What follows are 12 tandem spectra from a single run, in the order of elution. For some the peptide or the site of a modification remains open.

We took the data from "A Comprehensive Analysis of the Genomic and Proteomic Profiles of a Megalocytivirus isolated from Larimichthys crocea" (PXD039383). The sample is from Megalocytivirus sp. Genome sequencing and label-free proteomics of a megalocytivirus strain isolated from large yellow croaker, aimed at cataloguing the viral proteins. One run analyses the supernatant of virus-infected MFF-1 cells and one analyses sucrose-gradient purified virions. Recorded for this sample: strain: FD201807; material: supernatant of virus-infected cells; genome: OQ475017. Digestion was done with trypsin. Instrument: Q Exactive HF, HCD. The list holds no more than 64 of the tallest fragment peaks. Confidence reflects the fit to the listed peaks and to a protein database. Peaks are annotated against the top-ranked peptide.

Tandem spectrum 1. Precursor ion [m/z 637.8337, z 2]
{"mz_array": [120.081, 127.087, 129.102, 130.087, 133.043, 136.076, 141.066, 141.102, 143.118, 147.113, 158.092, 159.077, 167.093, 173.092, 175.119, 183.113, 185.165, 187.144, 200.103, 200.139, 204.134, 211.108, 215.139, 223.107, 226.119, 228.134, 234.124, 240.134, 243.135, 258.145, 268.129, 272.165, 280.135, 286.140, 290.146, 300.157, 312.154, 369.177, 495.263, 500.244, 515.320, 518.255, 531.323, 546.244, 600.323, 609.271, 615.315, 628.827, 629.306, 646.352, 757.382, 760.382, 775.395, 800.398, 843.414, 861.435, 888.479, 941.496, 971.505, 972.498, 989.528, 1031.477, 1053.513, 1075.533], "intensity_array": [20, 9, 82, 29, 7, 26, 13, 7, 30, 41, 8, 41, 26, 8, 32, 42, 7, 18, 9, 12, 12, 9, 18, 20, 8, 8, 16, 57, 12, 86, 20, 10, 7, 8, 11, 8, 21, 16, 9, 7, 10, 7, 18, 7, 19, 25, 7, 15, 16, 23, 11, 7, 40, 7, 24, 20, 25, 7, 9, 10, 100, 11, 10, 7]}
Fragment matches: {"y(1) +K": 147.11, "y(4) +RLD": 531.32, "y(5) +D": 646.35, "y(6) +E": 775.40, "y(7) +L": 888.48, "y(8) +T": 989.53, "y(8)²⁺": 495.26, "b(2) +E(+57.02)V": 286.14, "y(1)-H2O": 129.10, "y(1)-NH3": 130.09, "y(6)-H2O": 757.38, "y(8)-NH3": 972.50, "b(2)-H2O": 268.13, "b(3)-H2O": 369.18, "a(1)": 159.08, "a(2)": 258.15, "p-H2O²⁺": 628.83, "internal-TL-CO": 187.14, "internal-TL": 215.14, "internal-LE": 243.14, "internal-DRLD": 500.24}
Candidate sequences:
  E(+57.02)VTLEDRLDK (prob. 0.50)
  (+57.02)-EVTLEDRLDK (prob. 0.15)
Same sequence; the site is what is uncertain.

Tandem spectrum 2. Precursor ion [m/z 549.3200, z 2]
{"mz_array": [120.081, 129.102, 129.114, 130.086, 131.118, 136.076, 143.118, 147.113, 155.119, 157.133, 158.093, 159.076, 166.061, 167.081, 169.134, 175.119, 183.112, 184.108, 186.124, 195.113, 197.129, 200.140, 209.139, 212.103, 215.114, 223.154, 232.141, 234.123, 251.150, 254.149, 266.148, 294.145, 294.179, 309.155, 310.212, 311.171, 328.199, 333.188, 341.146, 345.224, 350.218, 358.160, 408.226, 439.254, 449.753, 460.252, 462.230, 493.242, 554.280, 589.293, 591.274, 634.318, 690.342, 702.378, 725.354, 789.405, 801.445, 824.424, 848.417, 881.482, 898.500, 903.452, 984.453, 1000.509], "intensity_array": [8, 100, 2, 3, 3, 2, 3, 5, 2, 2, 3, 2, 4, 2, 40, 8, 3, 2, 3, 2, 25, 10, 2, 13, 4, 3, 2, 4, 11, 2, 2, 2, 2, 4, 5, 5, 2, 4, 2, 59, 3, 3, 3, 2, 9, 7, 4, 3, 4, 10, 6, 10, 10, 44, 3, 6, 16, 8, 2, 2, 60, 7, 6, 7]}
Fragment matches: -
Candidate sequences: no reliable match

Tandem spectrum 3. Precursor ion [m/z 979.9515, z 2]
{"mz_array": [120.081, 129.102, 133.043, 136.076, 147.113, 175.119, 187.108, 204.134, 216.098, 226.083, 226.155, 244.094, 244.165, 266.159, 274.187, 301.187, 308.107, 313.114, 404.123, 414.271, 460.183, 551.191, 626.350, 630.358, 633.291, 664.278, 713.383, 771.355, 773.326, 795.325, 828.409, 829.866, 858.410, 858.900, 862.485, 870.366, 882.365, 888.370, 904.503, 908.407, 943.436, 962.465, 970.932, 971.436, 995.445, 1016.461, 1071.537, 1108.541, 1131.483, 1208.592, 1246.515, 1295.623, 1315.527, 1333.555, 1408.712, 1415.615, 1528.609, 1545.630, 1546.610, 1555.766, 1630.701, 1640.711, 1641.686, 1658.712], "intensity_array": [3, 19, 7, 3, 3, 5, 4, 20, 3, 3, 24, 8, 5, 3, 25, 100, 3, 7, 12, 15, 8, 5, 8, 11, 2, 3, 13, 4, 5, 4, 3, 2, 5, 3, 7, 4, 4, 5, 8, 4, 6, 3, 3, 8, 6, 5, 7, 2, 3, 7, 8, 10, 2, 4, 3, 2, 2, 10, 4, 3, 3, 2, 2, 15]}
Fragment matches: -
Candidate sequences: unknown

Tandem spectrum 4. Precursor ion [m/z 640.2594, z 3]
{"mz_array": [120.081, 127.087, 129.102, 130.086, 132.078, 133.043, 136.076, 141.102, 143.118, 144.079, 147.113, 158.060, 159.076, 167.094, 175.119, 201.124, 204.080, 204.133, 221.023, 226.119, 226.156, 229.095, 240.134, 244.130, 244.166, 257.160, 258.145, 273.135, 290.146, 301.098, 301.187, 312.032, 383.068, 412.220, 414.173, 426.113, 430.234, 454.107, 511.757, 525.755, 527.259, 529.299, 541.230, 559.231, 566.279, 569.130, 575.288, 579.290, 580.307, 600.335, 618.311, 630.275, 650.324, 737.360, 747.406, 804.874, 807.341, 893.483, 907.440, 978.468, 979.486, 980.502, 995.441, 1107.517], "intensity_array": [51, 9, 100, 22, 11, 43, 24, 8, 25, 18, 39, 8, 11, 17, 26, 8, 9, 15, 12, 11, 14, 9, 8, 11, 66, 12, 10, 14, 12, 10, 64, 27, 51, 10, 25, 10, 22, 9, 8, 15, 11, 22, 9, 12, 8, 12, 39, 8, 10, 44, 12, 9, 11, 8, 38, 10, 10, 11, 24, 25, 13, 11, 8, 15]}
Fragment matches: {"y(1) +K": 147.11, "y(2) +P": 244.17, "y(3) +G": 301.19, "y(4) +E": 430.23, "y(5) +V": 529.30, "y(6) +A": 600.34, "y(7) +F": 747.41, "y(8) +C(+57.02)": 907.44, "y(9) +A": 978.47, "y(10) +E": 1107.52, "y(11)²⁺ +K": 618.31, "b(2) +C(+47.98)C(+57.02)": 312.03, "b(3) +A": 383.07, "b(4) +A": 454.11, "b(5) +D": 569.13, "y(1)-H2O": 129.10, "y(1)-NH3": 130.09, "y(2)-H2O": 226.16, "y(4)-H2O": 412.22, "a(4)": 426.11, "internal-KE-H2O": 240.13, "internal-DK": 244.13, "internal-KE": 258.15, "immonium F": 120.08, "immonium C(cam)": 133.04}
Candidate sequences:
  C(+47.98)C(+57.02)AADDKEAC(+57.02)FAVEGPK (prob. 0.90)
Source protein: Albumin (ALB, P02769)
Taxon: Bos taurus

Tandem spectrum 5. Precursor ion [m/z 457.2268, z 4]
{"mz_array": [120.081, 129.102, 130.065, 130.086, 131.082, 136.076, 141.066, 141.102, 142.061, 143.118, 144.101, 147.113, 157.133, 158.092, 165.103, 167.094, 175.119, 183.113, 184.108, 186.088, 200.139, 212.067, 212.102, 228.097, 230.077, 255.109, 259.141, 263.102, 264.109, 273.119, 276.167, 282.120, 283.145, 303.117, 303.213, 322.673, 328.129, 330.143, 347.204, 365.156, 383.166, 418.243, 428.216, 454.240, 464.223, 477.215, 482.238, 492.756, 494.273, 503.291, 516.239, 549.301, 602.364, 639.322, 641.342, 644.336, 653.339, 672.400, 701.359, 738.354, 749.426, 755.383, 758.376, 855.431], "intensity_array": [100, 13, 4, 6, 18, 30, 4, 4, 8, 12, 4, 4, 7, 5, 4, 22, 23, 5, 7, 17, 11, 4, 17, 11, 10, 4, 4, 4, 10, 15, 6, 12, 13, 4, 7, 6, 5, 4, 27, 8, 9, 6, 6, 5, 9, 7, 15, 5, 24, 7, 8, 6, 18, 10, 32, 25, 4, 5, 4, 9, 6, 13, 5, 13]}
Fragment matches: {"y(1) +K": 147.11, "y(2) +R": 303.21, "y(3) +D": 418.24, "y(5) +PE": 644.34, "y(5)²⁺": 322.67, "y(6) +N": 758.38, "y(7) +P": 855.43, "y(7)²⁺": 428.22, "b(2) +(+57.02)-HS": 282.12, "b(3) +T": 383.17, "b(4) +V": 482.24, "y(1)-H2O": 129.10, "y(1)-NH3": 130.09, "b(2)-H2O": 264.11, "b(3)-H2O": 365.16, "b(4)-H2O": 464.22, "a(1)": 167.09, "a(4)": 454.24, "immonium F": 120.08}
Candidate sequences:
  (+57.02)-HSTVFDNLPNPEDRK (prob. 0.45)
  H(+57.02)STVFDNLPNPEDRK (prob. 0.30)
Same sequence; the site is what is uncertain.

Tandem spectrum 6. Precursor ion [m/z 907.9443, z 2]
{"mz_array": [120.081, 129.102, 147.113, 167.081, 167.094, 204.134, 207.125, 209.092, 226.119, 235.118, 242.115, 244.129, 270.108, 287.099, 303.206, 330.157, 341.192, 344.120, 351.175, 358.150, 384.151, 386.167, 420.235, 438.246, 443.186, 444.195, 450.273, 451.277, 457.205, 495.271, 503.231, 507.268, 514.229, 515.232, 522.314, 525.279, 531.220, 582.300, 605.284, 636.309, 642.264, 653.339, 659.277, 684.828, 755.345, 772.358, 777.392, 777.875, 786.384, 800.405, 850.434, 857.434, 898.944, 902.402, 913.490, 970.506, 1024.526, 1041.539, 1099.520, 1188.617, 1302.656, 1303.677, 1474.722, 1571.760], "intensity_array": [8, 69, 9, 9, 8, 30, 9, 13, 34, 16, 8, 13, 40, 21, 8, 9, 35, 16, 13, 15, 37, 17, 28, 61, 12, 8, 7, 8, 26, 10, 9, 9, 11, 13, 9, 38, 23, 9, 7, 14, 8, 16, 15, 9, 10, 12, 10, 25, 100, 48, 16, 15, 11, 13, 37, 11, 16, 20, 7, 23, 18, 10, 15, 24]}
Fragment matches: {"y(1) +K": 147.11, "y(2) +G": 204.13, "y(3) +H": 341.19, "y(4) +P": 438.25, "y(5) +S": 525.28, "y(6) +Q": 653.34, "y(7) +F": 800.41, "y(8) +L": 913.49, "y(9) +Q": 1041.54, "y(10) +F": 1188.62, "y(11) +N": 1302.66, "y(13) +PD(+57.02)": 1571.76, "y(13)²⁺": 786.38, "y(14)²⁺ +K": 850.43, "b(2) +DK": 244.13, "b(7)": 902.40, "y(1)-H2O": 129.10, "y(4)-H2O": 420.24, "y(5)-H2O": 507.27, "y(6)-NH3": 636.31, "y(9)-NH3": 1024.53, "y(13)-NH3²⁺": 777.88, "b(2)-H2O": 226.12, "b(7)-NH3²⁺": 443.19, "p-H2O²⁺": 898.94, "internal-PH-CO": 207.13, "internal-PH": 235.12, "internal-PD(+57.02)-CO": 242.12, "internal-PD(+57.02)": 270.11, "internal-D(+57.02)N": 287.10, "internal-PD(+57.02)N": 384.15, "internal-PD(+57.02)NF": 531.22, "internal-PD(+57.02)NFQ": 659.28, "internal-PD(+57.02)NFQL": 772.36, "immonium F": 120.08}
Candidate sequences:
  DKPD(+57.02)NFQLFQSPHGK (prob. 0.75)

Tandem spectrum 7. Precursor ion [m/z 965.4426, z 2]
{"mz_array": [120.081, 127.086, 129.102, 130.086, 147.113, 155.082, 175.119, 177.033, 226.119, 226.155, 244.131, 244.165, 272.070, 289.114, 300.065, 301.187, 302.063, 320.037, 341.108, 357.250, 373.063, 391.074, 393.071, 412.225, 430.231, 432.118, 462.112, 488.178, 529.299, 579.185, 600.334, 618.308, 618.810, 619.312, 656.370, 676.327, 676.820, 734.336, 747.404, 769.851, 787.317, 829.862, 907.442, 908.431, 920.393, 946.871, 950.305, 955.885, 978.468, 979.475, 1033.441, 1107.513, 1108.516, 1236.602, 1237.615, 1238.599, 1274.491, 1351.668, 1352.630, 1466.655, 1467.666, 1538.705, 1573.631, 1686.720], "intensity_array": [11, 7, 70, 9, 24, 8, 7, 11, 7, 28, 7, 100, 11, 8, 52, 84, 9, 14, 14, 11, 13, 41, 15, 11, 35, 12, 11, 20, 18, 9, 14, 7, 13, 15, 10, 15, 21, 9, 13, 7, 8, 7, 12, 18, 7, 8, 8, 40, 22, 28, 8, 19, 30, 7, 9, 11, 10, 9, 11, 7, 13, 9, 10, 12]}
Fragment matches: {"y(1) +K": 147.11, "y(2) +P": 244.17, "y(3) +L": 357.25, "y(6) +SPD": 656.37, "y(11)": 1238.60, "y(12) +L": 1351.67, "b(3) +(+27.99)-NEC(+57.02)": 432.12, "b(4) +F": 579.19, "b(10)": 1274.49, "b(13) +SPD": 1573.63, "b(13)²⁺": 787.32, "b(14) +L": 1686.72, "y(1)-H2O": 129.10, "y(1)-NH3": 130.09, "y(2)-H2O": 226.16, "immonium F": 120.08}
Candidate sequences:
  (+27.99)-NEC(+57.02)FLSHKDDSPDLPK (prob. 0.35)

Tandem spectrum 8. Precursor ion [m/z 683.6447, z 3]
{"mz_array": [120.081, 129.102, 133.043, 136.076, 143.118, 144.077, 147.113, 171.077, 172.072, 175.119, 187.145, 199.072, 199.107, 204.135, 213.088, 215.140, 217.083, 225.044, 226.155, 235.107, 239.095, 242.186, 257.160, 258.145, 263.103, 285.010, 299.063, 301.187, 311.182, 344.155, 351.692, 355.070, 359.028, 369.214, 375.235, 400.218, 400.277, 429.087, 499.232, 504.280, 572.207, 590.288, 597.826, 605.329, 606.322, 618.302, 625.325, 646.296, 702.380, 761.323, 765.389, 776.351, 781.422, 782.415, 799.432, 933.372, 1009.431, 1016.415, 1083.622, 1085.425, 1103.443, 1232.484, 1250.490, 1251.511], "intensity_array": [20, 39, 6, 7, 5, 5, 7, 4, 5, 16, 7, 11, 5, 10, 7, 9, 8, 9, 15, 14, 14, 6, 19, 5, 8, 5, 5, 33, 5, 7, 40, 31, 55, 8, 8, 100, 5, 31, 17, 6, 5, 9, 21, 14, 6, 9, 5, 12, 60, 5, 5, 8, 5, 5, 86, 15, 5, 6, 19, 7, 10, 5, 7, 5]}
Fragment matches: {"y(1) +R": 175.12, "y(3) +TV": 375.24, "y(4) +E": 504.28, "y(5) +T": 605.33, "y(6) +P": 702.38, "y(6)²⁺": 351.69, "y(7) +P": 799.43, "y(7)²⁺": 400.22, "b(2) +DF": 263.10, "b(4) +VH": 499.23, "b(5) +F": 646.30, "b(6) +D": 761.32, "b(7) +D(+57.02)": 933.37, "b(10) +TSE": 1250.49, "y(2)-NH3": 257.16, "y(7)-H2O": 781.42, "y(7)-NH3": 782.42, "b(3)-H2O": 344.16, "b(8)-H2O": 1016.42, "b(9)-H2O": 1103.44, "b(10)-H2O": 1232.48, "a(2)": 235.11, "a(5)": 618.30, "internal-SE-H2O": 199.07, "internal-PT": 199.11, "internal-SE": 217.08, "internal-HFDD(+57.02)": 572.21, "immonium F": 120.08}
Candidate sequences:
  DFVHFDD(+57.02)TSEPPTETVR (prob. 0.70)
  DFVHFD(+57.02)DTSEPPTETVR (prob. 0.05)
Same sequence; the site is what is uncertain.

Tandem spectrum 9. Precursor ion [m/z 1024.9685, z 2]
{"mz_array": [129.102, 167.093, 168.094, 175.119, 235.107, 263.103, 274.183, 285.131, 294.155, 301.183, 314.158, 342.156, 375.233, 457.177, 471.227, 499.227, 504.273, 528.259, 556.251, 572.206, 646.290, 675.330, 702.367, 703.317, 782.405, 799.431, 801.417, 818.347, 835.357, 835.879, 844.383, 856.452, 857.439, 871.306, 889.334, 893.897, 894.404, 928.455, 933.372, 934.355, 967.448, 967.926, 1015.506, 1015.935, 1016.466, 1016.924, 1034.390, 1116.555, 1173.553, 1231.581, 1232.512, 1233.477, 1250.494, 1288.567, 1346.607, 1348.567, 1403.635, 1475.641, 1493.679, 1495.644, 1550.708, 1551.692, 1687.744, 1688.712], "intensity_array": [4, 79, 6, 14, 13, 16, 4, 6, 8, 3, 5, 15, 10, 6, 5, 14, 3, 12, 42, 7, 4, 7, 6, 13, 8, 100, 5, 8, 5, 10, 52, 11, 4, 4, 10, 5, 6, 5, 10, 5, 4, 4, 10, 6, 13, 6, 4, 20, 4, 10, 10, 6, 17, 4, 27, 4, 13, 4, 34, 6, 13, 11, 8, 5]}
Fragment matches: {"y(1) +R": 175.12, "y(3) +TV": 375.23, "y(4) +E": 504.27, "y(7) +PPT": 799.43, "y(9) +SE": 1015.51, "y(10) +T": 1116.56, "y(11) +D": 1231.58, "y(12) +D": 1346.61, "y(13) +F": 1493.68, "y(14) +H(+57.02)": 1687.74, "y(14)²⁺": 844.38, "y(16)²⁺ +FV": 967.45, "b(2) +DF": 263.10, "b(4) +VH(+57.02)": 556.25, "b(5) +F": 703.32, "b(6) +D": 818.35, "b(7) +D": 933.37, "b(10) +TSE": 1250.49, "y(7)-NH3": 782.41, "a(2)": 235.11, "a(4)": 528.26, "a(5)": 675.33, "internal-VH(+57.02)": 294.16, "internal-H(+57.02)F": 342.16, "internal-H(+57.02)FDD": 572.21}
Candidate sequences:
  DFVH(+57.02)FDDTSEPPTETVR (prob. 0.75)

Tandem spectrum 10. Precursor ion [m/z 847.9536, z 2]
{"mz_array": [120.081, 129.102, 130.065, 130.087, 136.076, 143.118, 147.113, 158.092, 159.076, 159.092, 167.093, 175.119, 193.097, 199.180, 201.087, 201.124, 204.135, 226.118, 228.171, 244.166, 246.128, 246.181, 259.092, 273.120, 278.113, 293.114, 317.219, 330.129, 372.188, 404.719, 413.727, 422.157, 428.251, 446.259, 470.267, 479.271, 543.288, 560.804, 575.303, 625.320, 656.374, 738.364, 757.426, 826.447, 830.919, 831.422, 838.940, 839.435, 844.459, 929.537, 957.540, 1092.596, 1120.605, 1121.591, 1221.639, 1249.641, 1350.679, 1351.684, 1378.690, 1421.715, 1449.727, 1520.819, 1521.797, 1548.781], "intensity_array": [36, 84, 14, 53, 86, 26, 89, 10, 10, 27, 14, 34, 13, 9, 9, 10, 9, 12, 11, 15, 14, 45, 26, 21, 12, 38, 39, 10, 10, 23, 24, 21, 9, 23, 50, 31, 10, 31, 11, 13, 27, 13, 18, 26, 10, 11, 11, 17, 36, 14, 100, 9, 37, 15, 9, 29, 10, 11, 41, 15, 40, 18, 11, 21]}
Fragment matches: {"y(1) +K": 147.11, "y(2) +V": 246.18, "y(3) +A": 317.22, "y(4) +E": 446.26, "y(5) +E": 575.30, "y(6) +Y": 738.36, "b(4)": 543.29, "b(5) +L": 656.37, "b(6) +T": 757.43, "b(7) +S": 844.46, "b(8) +L": 957.54, "b(8)²⁺": 479.27, "b(9) +Y": 1120.61, "b(9)²⁺": 560.80, "b(10) +E": 1249.64, "b(10)²⁺": 625.32, "b(11) +E": 1378.69, "b(12) +A": 1449.73, "b(13) +V": 1548.78, "y(1)-H2O": 129.10, "y(1)-NH3": 130.09, "y(2)-H2O": 228.17, "y(4)-H2O": 428.25, "b(7)-H2O": 826.45, "b(7)-H2O²⁺": 413.73, "b(8)-H2O²⁺": 470.27, "a(8)": 929.54, "p-H2O²⁺": 838.94, "p-NH3²⁺": 839.44, "internal-EA": 201.09, "internal-SL": 201.12, "internal-EE": 259.09, "internal-YE": 293.11, "internal-EEA": 330.13, "internal-YEE": 422.16, "immonium Y": 136.08}
Candidate sequences:
  RTE(+57.02)VLTSLYEEAVK (prob. 0.65)

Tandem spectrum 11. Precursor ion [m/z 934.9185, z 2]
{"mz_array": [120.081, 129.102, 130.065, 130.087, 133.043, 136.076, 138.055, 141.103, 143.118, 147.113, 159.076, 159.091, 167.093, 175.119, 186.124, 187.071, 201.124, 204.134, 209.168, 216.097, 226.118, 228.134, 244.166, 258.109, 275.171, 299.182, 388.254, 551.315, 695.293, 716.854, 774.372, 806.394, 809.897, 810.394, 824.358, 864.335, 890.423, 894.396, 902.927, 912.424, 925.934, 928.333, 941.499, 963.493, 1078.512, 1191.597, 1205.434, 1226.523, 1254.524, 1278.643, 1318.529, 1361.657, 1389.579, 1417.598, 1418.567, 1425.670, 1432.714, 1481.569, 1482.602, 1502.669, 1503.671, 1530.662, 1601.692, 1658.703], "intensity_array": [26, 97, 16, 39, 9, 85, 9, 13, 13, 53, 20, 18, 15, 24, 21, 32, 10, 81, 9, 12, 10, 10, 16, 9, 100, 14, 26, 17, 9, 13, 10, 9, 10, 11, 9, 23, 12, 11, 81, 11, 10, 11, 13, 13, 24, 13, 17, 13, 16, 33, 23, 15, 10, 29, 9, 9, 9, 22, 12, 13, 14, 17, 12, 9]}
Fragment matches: {"y(1) +K": 147.11, "y(2) +G": 204.13, "y(3) +A": 275.17, "y(4) +I": 388.25, "y(5) +Y": 551.32, "y(9)": 941.50, "y(10) +D(+21.98)": 1078.51, "y(11) +L": 1191.60, "y(12) +S": 1278.64, "y(13) +M(+15.99)": 1425.67, "b(2) +GE": 187.07, "b(3) +A": 258.11, "b(9)": 928.33, "b(12) +GGY": 1205.43, "b(13) +L": 1318.53, "b(14) +Y": 1481.57, "y(1)-H2O": 129.10, "y(1)-NH3": 130.09, "y(2)-H2O": 186.12, "y(14)-CH4SO": 1432.71, "b(9)-CH4SO": 864.34, "b(13)-CH4SO": 1254.52, "b(15)-CH4SO": 1530.66, "a(2)": 159.08, "p-CH4SO²⁺": 902.93, "p-H2O²⁺": 925.93, "internal-SL": 201.12, "immonium Y": 136.08}
Candidate sequences:
  GEADAM(+15.99)SLDGGYLYIAGK, carrying a sodium ion in place of a proton (+21.982 Da) at an undetermined site (prob. 0.90)
Source protein: Serotransferrin (TF, Q29443)
Taxon: Bos taurus

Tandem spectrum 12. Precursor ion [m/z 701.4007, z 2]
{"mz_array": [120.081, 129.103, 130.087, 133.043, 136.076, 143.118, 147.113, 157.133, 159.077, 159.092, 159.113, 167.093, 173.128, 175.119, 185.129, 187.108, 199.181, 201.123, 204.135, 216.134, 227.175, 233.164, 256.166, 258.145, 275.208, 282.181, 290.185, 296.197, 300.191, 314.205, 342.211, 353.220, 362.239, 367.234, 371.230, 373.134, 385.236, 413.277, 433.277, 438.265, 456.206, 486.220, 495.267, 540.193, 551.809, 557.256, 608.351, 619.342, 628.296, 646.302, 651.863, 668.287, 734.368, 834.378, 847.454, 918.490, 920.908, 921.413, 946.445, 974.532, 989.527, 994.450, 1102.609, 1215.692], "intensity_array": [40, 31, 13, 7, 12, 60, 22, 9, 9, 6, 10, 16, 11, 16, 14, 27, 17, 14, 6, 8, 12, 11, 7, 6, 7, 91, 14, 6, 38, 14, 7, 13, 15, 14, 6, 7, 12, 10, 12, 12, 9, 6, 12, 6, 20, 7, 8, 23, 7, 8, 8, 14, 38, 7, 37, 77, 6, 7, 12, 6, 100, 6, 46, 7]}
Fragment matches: {"y(1) +K": 147.11, "y(2) +K": 275.21, "y(3) +S": 362.24, "y(4) +A": 433.28, "y(5) +E(+57.02)": 619.34, "y(6) +D": 734.37, "y(7) +I": 847.45, "y(8) +A": 918.49, "y(9) +A": 989.53, "y(9)²⁺": 495.27, "y(10) +L": 1102.61, "y(10)²⁺": 551.81, "y(11) +I": 1215.69, "y(11)²⁺": 608.35, "y(12)²⁺ +S": 651.86, "b(2) +VS": 187.11, "b(3) +I": 300.19, "b(4) +L": 413.28, "y(1)-H2O": 129.10, "y(1)-NH3": 130.09, "b(3)-H2O": 282.18, "a(2)": 159.11, "internal-LA-CO": 157.13, "internal-AS": 159.08, "internal-SI-CO": 173.13, "internal-LA": 185.13, "internal-IL-CO": 199.18, "internal-SI": 201.12, "internal-SK": 216.13, "internal-IL": 227.18, "internal-LAA": 256.17, "internal-SIL-H2O": 296.20, "internal-SIL": 314.21, "internal-DE(+57.02)A": 373.13, "internal-AIDE(+57.02)": 486.22}
Candidate sequences:
  VSILAAIDE(+57.02)ASKK (prob. 0.75)